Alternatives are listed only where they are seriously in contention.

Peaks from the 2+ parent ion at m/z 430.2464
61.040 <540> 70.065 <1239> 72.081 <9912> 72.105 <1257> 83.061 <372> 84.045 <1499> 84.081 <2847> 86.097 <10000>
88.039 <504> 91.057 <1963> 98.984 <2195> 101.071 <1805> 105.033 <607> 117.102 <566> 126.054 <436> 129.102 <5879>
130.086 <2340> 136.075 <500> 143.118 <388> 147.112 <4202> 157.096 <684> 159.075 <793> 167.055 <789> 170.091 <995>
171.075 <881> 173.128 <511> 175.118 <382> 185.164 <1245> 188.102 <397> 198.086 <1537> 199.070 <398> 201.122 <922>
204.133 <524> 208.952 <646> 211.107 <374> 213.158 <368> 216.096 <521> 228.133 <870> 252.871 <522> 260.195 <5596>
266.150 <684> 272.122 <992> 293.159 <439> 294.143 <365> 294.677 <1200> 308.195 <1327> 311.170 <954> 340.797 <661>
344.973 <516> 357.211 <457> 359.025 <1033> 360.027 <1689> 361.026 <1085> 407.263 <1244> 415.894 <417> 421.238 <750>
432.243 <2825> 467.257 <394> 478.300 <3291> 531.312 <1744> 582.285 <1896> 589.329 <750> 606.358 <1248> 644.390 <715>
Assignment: QSLVGDLK
Certainty: high, 99%
Modified residues: none
Calculated mass: 858.4811 Da
Bond coverage: 5 of 7
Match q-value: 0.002
Source protein: Putative membrane protein (NITMOv2_3347, A0A0K2GFV9)
Protein's organism: Nitrospira moscoviensis
Measured neutral mass: 858.478 Da
Peak assignments: imm. V (72.081) | imm. Q-NH3 (84.045) | imm. K-NH3 (84.081) | imm. L/I (86.097) | imm. D (88.039) | a1 (101.071) | y1-H2O (129.102) | y1-NH3 (130.086) | y1 (147.112) | int. VG (157.096) | int. SL-CO (173.128) | int. LV-CO (185.164) | a2 (188.102) | b2-H2O (198.086) | b2-NH3 (199.070) | int. SL (201.122) | int. LV (213.158) | b2 (216.096) | y2 (260.195) | int. VGD (272.122) | b3-H2O (311.170) | y3-H2O (357.211) | parent-H2O++ (421.238) | y4 (432.243) | b5-H2O (467.257) | y5 (531.312) | b6-H2O (582.285) | y6 (644.390)

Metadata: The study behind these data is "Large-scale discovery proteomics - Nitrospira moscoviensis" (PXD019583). Taxon: Nitrospira moscoviensis. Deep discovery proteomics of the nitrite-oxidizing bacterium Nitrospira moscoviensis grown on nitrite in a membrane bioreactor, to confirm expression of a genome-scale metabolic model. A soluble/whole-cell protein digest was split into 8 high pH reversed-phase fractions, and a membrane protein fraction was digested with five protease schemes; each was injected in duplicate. Experimental condition: run type: fraction series; strain: M-1; genome: NZ_CP011801.1; material: cells; medium: NOB mineral salts medium with nitrite; setting: membrane bioreactor, steady state; extract: soluble protein fraction, high pH reversed-phase fractionated; fraction: high pH fraction 2. Proteolysis was carried out with trypsin. Recorded on Q Exactive.